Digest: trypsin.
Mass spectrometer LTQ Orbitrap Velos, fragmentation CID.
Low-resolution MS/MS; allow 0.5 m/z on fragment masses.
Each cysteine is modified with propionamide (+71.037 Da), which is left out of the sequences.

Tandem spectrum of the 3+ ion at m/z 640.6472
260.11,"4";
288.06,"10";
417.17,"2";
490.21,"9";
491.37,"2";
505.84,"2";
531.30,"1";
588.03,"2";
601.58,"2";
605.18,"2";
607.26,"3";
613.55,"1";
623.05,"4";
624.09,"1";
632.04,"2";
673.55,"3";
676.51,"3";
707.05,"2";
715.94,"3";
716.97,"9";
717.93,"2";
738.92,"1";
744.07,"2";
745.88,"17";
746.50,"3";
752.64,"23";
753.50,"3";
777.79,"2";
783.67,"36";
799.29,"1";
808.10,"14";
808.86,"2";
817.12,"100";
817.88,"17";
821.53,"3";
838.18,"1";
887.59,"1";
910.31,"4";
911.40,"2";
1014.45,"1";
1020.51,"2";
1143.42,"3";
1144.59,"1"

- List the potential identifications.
  TWEASGHLQSFADPFVK (confidence 0.99)

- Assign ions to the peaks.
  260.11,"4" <a2>;
288.06,"10" <b2>;
417.17,"2" <b3>;
490.21,"9" <y4>;
491.37,"2" <y4 isotope>;
505.84,"2" <n/a>;
531.30,"1" <n/a>;
588.03,"2" <n/a>;
601.58,"2" <n/a>;
605.18,"2" <y5>;
607.26,"3" <n/a>;
613.55,"1" <n/a>;
623.05,"4" <b11++>;
624.09,"1" <n/a>;
632.04,"2" <n/a>;
673.55,"3" <y12++>;
676.51,"3" <y6>;
707.05,"2" <n/a>;
715.94,"3" <b13++>;
716.97,"9" <y13++>;
717.93,"2" <n/a>;
738.92,"1" <n/a>;
744.07,"2" <n/a>;
745.88,"17" <n/a>;
746.50,"3" <n/a>;
752.64,"23" <y14++>;
753.50,"3" <n/a>;
777.79,"2" <n/a>;
783.67,"36" <n/a>;
799.29,"1" <n/a>;
808.10,"14" <y15-H2O++>;
808.86,"2" <n/a>;
817.12,"100" <y15++>;
817.88,"17" <n/a>;
821.53,"3" <n/a>;
838.18,"1" <n/a>;
887.59,"1" <n/a>;
910.31,"4" <y8>;
911.40,"2" <y8 isotope>;
1014.45,"1" <n/a>;
1020.51,"2" <n/a>;
1143.42,"3" <n/a>;
1144.59,"1" <n/a>

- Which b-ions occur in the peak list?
  b2, b3, b11 and b13.

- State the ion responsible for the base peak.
  m/z 817.12 is y15++: the last 15 residues (EASGHLQSFADPFVK), charge 2+.